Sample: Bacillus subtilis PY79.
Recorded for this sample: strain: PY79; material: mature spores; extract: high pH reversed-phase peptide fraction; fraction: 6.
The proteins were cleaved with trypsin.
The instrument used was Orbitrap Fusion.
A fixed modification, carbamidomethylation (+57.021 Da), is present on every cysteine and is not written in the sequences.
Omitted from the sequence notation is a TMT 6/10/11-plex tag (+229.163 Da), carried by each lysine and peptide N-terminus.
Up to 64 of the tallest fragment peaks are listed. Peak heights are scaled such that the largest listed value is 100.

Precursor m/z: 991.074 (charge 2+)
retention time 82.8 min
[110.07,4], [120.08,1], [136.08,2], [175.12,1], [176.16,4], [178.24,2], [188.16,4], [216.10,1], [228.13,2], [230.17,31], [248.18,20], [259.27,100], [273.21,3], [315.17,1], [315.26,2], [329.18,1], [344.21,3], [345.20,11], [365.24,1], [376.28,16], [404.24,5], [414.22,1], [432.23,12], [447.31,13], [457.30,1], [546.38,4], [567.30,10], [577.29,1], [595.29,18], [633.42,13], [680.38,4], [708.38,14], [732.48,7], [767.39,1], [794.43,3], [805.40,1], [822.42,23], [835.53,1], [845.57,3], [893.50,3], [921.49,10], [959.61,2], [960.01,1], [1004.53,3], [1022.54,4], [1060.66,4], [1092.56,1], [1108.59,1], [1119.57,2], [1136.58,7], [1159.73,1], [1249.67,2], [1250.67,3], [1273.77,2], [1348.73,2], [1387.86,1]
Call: DSYLNVTNIVSVAK (0.99)
Modified residues: only the fixed ones
Chemical formula: C83[13C]8H151N19[15N]2O27
Theoretical neutral mass: 1980.1297 Da
Backbone bonds with an ion: 13 of 13
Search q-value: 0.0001
Source protein: Biotin carboxylase 1 (accC1, P49787)
Protein positions: 58-71
Order taken from the database: none
Marked peaks: 376.28 is y1 | 447.31 is y2 | 546.38 is y3 | 633.42 is y4 | 732.48 is y5 | 845.57 is y6 | 959.61 is y7 | 1060.66 is y8 | 1159.73 is y9 | 1273.77 is y10 | 345.20 is b1 | 432.23 is b2 | 595.29 is b3 | 708.38 is b4 | 822.42 is b5 | 921.49 is b6 | 1022.54 is b7 | 1136.58 is b8 | 1249.67 is b9 | 1348.73 is b10 | 414.22 is b2-H2O | 577.29 is b3-H2O | 805.40 is b5-NH3 | 1004.53 is b7-H2O | 404.24 is a2 | 567.30 is a3 | 680.38 is a4 | 794.43 is a5 | 893.50 is a6 | 1108.59 is a8 | 216.10 is internal TN | 228.13 is internal LN | 315.17 is internal NVT | 329.18 is internal TNI | 136.08 is immonium Y | 230.17 is cleaved tag